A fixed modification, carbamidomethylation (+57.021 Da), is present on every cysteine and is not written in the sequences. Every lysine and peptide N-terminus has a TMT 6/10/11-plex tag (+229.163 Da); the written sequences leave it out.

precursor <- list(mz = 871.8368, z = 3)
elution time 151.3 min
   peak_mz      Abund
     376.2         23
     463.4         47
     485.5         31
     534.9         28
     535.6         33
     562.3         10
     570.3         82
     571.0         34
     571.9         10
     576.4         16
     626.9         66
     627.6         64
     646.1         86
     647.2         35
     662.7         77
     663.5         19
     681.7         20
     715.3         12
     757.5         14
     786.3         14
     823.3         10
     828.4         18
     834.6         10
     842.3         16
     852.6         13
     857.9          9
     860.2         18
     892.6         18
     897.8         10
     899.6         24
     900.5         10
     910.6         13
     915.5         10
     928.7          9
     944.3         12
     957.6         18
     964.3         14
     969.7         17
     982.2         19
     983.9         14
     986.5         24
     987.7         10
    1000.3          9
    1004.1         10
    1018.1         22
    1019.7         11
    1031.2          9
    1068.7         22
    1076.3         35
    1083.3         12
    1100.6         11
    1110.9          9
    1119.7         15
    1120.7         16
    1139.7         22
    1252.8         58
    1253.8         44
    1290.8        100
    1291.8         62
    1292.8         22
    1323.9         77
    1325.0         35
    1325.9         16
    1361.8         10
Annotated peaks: 376.2 [y1] | 463.4 [y2] | 576.4 [y3] | 1290.8 [y10] | 646.1 [y10²⁺] | 1361.8 [y11] | 681.7 [y11²⁺] | 823.3 [y14²⁺] | 986.5 [y17²⁺] | 757.5 [b5] | 969.7 [b7] | 485.5 [b7²⁺] | 1068.7 [b8] | 1139.7 [b9] | 1252.8 [b10] | 626.9 [b10²⁺] | 1323.9 [b11] | 662.7 [b11²⁺] | 1019.7 [b18²⁺] | 1076.3 [b19²⁺] | 1119.7 [b20²⁺] | 852.6 [b6-H2O] | 1110.9 [b20-H2O²⁺] | 1253.8 [b10+i] | 1291.8 [y10+i] | 1325.0 [b11+i]
Call: LSVLDLVVALAPCADEAAISK (almost certain)
PTMs: only the fixed ones; Molecular formula: C111[13C]8H203N25[15N]2O35S; Calculated mass: 2612.4865 Da; Precursor mass error: +0.8 ppm; Matched intensity: 57%; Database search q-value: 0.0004; Organism: Homo sapiens; Order taken from the database: L1-L4, L6-V7, P12-A18

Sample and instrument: Sampled organism(s): Homo sapiens. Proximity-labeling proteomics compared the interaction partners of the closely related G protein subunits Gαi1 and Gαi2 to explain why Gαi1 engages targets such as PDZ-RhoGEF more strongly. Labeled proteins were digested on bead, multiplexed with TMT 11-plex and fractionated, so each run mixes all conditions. The digest was prepared with trypsin. Fragmentation: CID; instrument: Orbitrap Fusion. The fragment scans are low resolution (about ±0.5 m/z).